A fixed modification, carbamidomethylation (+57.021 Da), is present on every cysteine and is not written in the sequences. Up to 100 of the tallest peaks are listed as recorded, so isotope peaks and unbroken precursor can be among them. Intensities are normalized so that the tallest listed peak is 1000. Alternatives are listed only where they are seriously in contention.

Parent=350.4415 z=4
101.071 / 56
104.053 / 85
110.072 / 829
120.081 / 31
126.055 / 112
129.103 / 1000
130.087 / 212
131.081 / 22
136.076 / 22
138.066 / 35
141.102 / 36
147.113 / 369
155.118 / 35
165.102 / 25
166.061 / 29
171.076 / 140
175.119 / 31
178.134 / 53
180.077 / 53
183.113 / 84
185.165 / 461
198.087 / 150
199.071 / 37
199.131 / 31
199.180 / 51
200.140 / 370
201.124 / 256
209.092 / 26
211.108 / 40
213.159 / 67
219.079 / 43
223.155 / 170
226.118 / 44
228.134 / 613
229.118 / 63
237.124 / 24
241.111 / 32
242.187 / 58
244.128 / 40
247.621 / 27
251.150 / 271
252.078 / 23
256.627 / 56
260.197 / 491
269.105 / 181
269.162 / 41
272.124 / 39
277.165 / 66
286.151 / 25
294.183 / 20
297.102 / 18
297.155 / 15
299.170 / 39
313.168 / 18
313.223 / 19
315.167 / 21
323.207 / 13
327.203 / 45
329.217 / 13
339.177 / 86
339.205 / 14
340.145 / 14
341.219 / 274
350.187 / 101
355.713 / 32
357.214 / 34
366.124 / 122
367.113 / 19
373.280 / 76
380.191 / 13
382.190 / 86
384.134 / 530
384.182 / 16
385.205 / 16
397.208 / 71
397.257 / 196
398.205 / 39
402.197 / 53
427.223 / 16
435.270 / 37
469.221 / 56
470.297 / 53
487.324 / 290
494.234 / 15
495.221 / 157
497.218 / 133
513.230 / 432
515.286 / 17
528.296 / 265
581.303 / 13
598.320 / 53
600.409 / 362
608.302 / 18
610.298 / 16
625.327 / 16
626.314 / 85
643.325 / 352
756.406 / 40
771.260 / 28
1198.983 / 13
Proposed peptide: QSAKDLIDMHLK
Certainty: 99%
Modifications: none | Calculated mass: 1397.7337 Da | Matched intensity: 50% | Cleavages seen: 6 of 11 | Protein match: Class B acid phosphatase (aphA, A0A0B7GUH3) | Location: 126-137 | Measured neutral mass: 1397.737 Da | Order not shown by the fragments: Q1-L6
Identified fragments:
129.103 → y1-H2O
110.072 → immonium H
384.134 → internal DMH
260.197 → y2
513.230 → b5-NH3
147.113 → y1
643.325 → y5
528.296 → y4
130.087 → y1-NH3
397.257 → y3
198.087 → b2-H2O
497.218 → internal IDMH
382.190 → internal MHL
104.053 → immonium M
626.314 → b6-NH3
242.187 → y2-H2O
101.071 → a1
256.627 → b5-H2O²⁺
402.197 → internal SAKD
470.297 → internal KDLI
756.406 → y6
398.205 → b4-NH3
199.071 → b2-NH3
357.214 → internal KDL
199.131 → y3²⁺
315.167 → internal AKD
313.168 → b6-H2O²⁺
625.327 → b6-H2O
427.223 → b8-H2O²⁺

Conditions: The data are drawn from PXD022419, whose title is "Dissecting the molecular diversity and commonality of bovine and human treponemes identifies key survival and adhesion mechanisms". Sample details: material: cell pellet. Enzyme used for proteolysis: trypsin. Spectrometer: Q Exactive.